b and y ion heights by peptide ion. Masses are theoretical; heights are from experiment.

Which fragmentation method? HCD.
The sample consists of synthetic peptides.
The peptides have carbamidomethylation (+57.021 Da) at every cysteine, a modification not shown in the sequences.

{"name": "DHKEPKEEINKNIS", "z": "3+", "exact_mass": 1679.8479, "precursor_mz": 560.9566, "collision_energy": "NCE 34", "peak_list": [[106.050, 1899, "y1+"], [110.071, 900, "immonium H"], [219.134, 1600, "y2+"], [253.093, 9999, "b2+"], [368.193, 1899, "b6++"], [381.188, 1300, "b3+"], [432.714, 1300, "b7++"], [497.235, 1100, "b8++"], [510.231, 4699, "b4+"], [537.793, 400, "y9++"], [553.777, 1300, "b9++"], [575.315, 1500, "y5+"], [586.320, 1700, "y10++"], [610.799, 1600, "b10++"], [674.846, 3999, "b11++"], [688.399, 700, "y6+"], [714.888, 1700, "y12++"], [731.868, 2400, "b12++"], [735.378, 400, "b6+"], [788.410, 600, "b13++"], [817.441, 700, "y7+"], [946.484, 500, "y8+"], [1171.632, 300, "y10+"]]}

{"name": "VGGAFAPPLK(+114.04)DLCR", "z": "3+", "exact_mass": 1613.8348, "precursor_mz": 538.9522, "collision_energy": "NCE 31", "peak_list": [[157.097, 700, "b2+"], [175.119, 100, "y1+"], [214.119, 500, "b3+"], [285.156, 200, "b4+"], [335.150, 100, "y2+"], [403.203, 100, "y5++"], [432.224, 100, "b5+"], [448.234, 400, "y3+"], [503.261, 400, "b6+"], [508.271, 900, "y7++"], [556.798, 9999, "y8++"], [563.261, 700, "y4+"], [592.316, 900, "y9++"], [600.314, 200, "b7+"], [665.850, 100, "y10++"], [701.369, 200, "y11++"], [729.880, 100, "y12++"], [758.390, 300, "y13++"], [805.398, 500, "y5+"], [918.483, 300, "y6+"], [1015.535, 1500, "y7+"], [1112.588, 3000, "y8+"], [1183.625, 300, "y9+"]]}

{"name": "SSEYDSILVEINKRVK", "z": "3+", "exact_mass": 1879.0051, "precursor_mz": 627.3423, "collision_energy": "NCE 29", "peak_list": [[147.113, 1000, "y1+"], [175.071, 3000, "b2+"], [246.181, 200, "y2+"], [304.114, 1200, "b3+"], [402.282, 200, "y3+"], [443.777, 200, "y7++"], [467.177, 200, "b4+"], [493.311, 600, "y8++"], [530.377, 200, "y4+"], [549.853, 1899, "y9++"], [606.395, 900, "y10++"], [644.420, 600, "y5+"], [649.911, 3000, "y11++"], [707.425, 6201, "y12++"], [757.504, 400, "y6+"], [788.956, 9999, "y13++"], [853.478, 7499, "y14++"], [886.547, 1100, "y7+"], [896.994, 1200, "y15++"], [985.615, 900, "y8+"], [1098.699, 700, "y9+"]]}

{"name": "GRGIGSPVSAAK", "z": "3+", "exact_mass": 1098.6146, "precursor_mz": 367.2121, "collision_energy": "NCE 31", "peak_list": [[147.113, 3401, "y1+"], [188.613, 100, "y4++"], [214.130, 700, "b2+"], [218.150, 4199, "y2+"], [264.648, 200, "b6++"], [271.151, 600, "b3+"], [286.674, 3601, "y6++"], [289.187, 1899, "y3+"], [313.174, 1300, "b7++"], [330.190, 200, "y7++"], [376.219, 9999, "y4+"], [384.235, 1300, "b4+"], [441.257, 2700, "b5+"], [475.287, 3999, "y5+"], [528.289, 8798, "b6+"], [572.340, 3300, "y6+"], [659.372, 100, "y7+"], [724.410, 100, "b8+"]]}

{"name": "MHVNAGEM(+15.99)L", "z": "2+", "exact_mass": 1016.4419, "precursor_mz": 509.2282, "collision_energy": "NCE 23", "peak_list": [[132.102, 1999, "y1+"], [269.107, 1700, "b2+"], [279.137, 4399, "y2+"], [305.642, 200, "b6++"], [368.175, 1300, "b3+"], [370.163, 1600, "b7++"], [408.180, 300, "y3+"], [443.681, 9999, "b8++"], [465.201, 500, "y4+"], [482.218, 1500, "b4+"], [536.238, 600, "y5+"], [553.255, 2500, "b5+"], [610.277, 1600, "b6+"], [650.281, 200, "y6+"], [739.319, 7499, "b7+"], [749.350, 200, "y7+"], [886.355, 4499, "b8+"]]}

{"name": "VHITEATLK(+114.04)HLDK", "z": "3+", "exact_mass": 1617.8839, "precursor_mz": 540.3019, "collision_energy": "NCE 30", "peak_list": [[147.113, 4099, "y1+"], [237.135, 9999, "b2+"], [262.140, 2199, "y2+"], [326.177, 700, "b6++"], [350.219, 2800, "b3+"], [375.224, 1800, "y3+"], [377.714, 700, "y5++"], [434.256, 1000, "y6++"], [451.266, 600, "b4+"], [484.780, 600, "y7++"], [512.283, 3501, "y4+"], [520.298, 1600, "y8++"], [580.309, 800, "b5+"], [584.820, 1000, "y9++"], [635.344, 4299, "y10++"], [651.346, 1500, "b6+"], [679.383, 1200, "b11++"], [691.886, 5800, "y11++"], [736.896, 800, "b12++"], [752.394, 1300, "b7+"], [754.421, 4199, "y5+"], [760.415, 1800, "y12++"], [867.505, 1700, "y6+"], [968.552, 1999, "y7+"], [1039.589, 1100, "y8+"], [1168.632, 1000, "y9+"]]}

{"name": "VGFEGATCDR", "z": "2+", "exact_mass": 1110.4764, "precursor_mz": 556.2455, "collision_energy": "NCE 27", "peak_list": [[157.097, 700, "b2+"], [175.119, 400, "y1+"], [290.146, 200, "y2+"], [304.166, 1600, "b3+"], [404.666, 300, "y7++"], [433.208, 1400, "b4+"], [450.177, 800, "y3+"], [478.201, 2600, "y8++"], [490.230, 100, "b5+"], [506.711, 500, "y9++"], [551.224, 2600, "y4+"], [561.267, 300, "b6+"], [622.261, 1500, "y5+"], [679.283, 9999, "y6+"], [808.325, 4799, "y7+"], [955.394, 1000, "y8+"], [1012.415, 2900, "y9+"]]}

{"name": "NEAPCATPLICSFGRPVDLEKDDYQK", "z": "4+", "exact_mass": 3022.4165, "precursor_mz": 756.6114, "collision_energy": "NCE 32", "peak_list": [[147.113, 800, "y1+"], [244.093, 9999, "b2+"], [275.171, 600, "y2+"], [315.130, 5200, "b3+"], [398.695, 200, "y6++"], [438.235, 1400, "y3+"], [519.759, 400, "y8++"], [553.262, 1100, "y4+"], [652.976, 200, "y16+++"], [668.289, 900, "y5+"], [690.670, 200, "y17+++"], [744.298, 200, "b7+"], [753.383, 400, "y12++"], [760.716, 1400, "y19+++"], [781.894, 500, "y13++"], [794.398, 500, "y20+++"], [796.384, 500, "y6+"], [855.428, 600, "y14++"], [871.421, 200, "y22+++"], [898.944, 1200, "y15++"], [903.772, 1800, "y23+++"], [925.426, 200, "y7+"], [970.465, 400, "y25+++"], [978.960, 2099, "y16++"], [1035.502, 1300, "y17++"], [1038.510, 800, "y8+"], [1067.519, 300, "b10+"], [1092.044, 400, "y18++"], [1140.570, 3999, "y19++"], [1153.537, 200, "y9+"], [1191.094, 1100, "y20++"], [1226.612, 1100, "y21++"], [1306.628, 600, "y22++"], [1349.658, 200, "y11+"], [1796.881, 100, "y15+"]]}